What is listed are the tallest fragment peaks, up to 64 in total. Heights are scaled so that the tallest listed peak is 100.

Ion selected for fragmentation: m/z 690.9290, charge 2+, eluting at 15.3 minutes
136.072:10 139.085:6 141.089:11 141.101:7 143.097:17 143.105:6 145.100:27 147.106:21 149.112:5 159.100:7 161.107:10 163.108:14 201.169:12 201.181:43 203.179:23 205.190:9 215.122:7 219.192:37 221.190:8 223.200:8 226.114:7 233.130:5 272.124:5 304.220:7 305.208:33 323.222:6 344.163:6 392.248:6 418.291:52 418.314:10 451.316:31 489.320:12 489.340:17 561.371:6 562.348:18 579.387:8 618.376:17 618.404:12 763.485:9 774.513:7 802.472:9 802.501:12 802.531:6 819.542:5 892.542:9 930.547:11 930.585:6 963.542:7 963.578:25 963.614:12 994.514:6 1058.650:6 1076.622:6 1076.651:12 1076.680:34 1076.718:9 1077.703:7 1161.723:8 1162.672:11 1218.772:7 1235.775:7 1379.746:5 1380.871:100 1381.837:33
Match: [iTRAQ8plex]-IAEAIQK[iTRAQ8plex] (confidence 50%) or [iTRAQ8plex]-IAEALQK[iTRAQ8plex] (confidence 45%)
Leucine and isoleucine cannot be told apart here.
Observed mass: 1379.843 Da
Marked peaks under the best match:
272.124 AEA internal
418.291 b1
451.316 y1
489.340 b2
562.348 y2-NH3
579.387 y2
618.376 b3
763.485 y4
802.501 b5
892.542 y5
930.547 b6
963.578 y6
1380.871 precursor

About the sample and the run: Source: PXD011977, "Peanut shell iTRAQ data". Source species: Arachis hypogaea. Sample details: run type: fraction series; material: shell; extract: high-pH reversed-phase peptide fraction; itraq channels: mixed treatment conditions. Protease used: trypsin. Mass spectrometer: TripleTOF 5600.